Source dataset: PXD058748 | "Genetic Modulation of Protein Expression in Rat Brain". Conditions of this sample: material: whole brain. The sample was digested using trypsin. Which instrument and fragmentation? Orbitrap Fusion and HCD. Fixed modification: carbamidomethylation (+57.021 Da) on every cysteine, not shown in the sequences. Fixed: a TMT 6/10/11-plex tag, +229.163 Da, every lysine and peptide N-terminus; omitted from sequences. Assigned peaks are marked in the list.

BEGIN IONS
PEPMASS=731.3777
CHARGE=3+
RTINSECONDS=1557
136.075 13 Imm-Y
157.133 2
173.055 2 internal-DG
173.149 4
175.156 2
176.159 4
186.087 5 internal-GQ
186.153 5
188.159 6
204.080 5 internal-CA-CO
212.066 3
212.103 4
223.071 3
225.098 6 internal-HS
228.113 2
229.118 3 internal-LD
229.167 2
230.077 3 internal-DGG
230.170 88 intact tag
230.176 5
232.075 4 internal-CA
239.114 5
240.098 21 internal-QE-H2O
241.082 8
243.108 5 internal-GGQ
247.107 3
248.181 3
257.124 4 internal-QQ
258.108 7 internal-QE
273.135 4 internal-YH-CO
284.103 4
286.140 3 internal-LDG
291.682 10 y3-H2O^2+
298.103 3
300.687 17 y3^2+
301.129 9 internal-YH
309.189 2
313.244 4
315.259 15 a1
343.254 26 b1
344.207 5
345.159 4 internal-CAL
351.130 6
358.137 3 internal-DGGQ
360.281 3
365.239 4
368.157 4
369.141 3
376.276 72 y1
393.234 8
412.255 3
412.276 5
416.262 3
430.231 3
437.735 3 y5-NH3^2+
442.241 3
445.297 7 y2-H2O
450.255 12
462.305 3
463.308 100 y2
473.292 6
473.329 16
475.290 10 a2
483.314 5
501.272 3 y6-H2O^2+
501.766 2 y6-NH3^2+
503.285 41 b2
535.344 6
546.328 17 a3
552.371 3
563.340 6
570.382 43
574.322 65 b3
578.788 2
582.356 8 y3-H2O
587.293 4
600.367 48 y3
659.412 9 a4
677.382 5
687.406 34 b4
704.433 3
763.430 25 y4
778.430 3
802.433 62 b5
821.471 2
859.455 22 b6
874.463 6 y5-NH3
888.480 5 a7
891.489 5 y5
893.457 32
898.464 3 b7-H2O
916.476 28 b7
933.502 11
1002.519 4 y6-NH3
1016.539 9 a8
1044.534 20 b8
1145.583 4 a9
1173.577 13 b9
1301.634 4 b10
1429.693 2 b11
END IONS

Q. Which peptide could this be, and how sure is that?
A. {"LCALDGGQEQQYHSK": "99%"}

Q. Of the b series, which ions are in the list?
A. b1, b2, b3, b4, b5, b6, b7, b8, b9, b10 and b11.

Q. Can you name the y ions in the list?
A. y1, y2, y3, y4 and y5.